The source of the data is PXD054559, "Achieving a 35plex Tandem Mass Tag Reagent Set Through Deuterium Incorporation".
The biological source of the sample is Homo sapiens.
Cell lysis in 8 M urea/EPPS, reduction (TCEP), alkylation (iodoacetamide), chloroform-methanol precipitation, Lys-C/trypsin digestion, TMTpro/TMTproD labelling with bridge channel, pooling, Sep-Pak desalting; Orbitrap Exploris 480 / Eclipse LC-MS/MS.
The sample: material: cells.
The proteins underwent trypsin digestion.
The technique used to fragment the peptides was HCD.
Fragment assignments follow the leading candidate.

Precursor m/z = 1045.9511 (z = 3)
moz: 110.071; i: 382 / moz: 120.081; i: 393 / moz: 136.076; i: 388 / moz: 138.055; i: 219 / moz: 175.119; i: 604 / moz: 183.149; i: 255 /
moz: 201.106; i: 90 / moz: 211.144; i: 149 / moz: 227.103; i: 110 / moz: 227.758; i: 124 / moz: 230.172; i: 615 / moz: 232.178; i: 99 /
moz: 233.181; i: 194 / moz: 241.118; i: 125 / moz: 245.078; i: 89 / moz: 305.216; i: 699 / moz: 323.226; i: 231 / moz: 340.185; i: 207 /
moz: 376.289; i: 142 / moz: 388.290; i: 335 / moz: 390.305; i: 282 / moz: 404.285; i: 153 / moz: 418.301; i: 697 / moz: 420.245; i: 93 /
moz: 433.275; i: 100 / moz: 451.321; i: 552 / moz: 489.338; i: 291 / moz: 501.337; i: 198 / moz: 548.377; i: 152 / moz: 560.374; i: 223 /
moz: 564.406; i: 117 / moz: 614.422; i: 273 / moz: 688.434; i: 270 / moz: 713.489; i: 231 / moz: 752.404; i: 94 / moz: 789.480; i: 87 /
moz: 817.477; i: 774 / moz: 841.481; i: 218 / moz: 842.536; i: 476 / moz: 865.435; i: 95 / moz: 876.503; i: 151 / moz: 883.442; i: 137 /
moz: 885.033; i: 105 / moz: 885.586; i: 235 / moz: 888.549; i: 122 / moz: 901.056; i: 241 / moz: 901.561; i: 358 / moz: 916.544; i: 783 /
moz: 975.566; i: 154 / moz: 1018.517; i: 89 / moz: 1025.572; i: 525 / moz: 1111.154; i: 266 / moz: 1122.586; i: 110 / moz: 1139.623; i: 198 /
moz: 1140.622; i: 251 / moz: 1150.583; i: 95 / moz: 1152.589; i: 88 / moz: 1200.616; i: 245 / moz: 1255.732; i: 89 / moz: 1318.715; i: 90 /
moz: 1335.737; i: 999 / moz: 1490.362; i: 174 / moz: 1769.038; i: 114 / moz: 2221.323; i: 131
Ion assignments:
* 175.119 = y1
* 305.216 = cleaved tag
* 340.185 = int(PIE)
* 390.305 = a1
* 418.301 = b1
* 489.338 = b2
* 560.374 = b3
* 688.434 = b4
* 789.480 = a5
* 817.477 = b5
* 841.481 = y7
* 888.549 = a6
* 901.056 = b11++
* 901.561 = b11++ M+1
* 916.544 = b6
* 1025.572 = y9
* 1122.586 = y10-NH3
* 1139.623 = y10
* 1140.622 = y10 M+1
* 1255.732 = b9
* 1318.715 = y12-NH3
* 1335.737 = y12
Proposed peptide: (+304.21)-IAAQEVPIEIK(+304.21)PVNPSPLSQLQR (prob. 0.99)
Protein match: Acyl-coenzyme A thioesterase 8 (ACOT8, O14734); Protein positions: 178-200; Protein's organism: Homo sapiens; Order not fixed by the main ion series: P7-E9, I10-K11, P12-V13, P15-S16, P17-Q22